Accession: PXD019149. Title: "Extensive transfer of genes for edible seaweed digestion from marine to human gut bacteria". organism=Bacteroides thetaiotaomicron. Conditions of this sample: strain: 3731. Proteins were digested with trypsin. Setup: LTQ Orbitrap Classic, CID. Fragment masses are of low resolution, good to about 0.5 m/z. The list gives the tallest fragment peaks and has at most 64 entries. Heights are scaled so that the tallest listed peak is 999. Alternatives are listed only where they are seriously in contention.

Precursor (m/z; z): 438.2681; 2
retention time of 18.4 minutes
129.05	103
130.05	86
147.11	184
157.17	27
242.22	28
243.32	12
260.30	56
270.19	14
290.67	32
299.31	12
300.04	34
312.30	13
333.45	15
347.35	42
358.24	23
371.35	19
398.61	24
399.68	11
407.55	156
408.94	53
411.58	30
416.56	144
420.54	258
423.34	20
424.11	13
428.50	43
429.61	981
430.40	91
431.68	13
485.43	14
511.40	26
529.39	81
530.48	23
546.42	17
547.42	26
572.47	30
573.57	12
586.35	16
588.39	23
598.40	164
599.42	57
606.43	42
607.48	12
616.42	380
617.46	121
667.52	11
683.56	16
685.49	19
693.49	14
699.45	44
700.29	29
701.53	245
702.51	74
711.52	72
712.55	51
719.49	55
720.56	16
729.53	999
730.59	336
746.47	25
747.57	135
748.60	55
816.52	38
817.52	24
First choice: RITGTSLK - very strong
Mods: none | Molecular formula: C37H70N12O12 | Mass error: -2.2 ppm | Cleavages seen: 5 of 7 | Measured neutral mass: 874.522 Da | Residues whose order the peaks leave open: T3-T5
Fragment annotation:
m/z 147.11: y1
m/z 260.30: y2
m/z 347.35: y3
m/z 606.43: y6
m/z 719.49: y7
m/z 529.39: b5
m/z 616.42: b6
m/z 729.53: b7
m/z 511.40: b5-H2O
m/z 598.40: b6-H2O
m/z 711.52: b7-H2O
m/z 129.05: a1 or y1-H2O
m/z 701.53: y7-H2O or a7
m/z 429.61: parent-H2O²⁺
m/z 530.48: b5 13C
m/z 607.48: y6 13C
m/z 617.46: b6 13C
m/z 720.56: y7 13C
m/z 730.59: b7 13C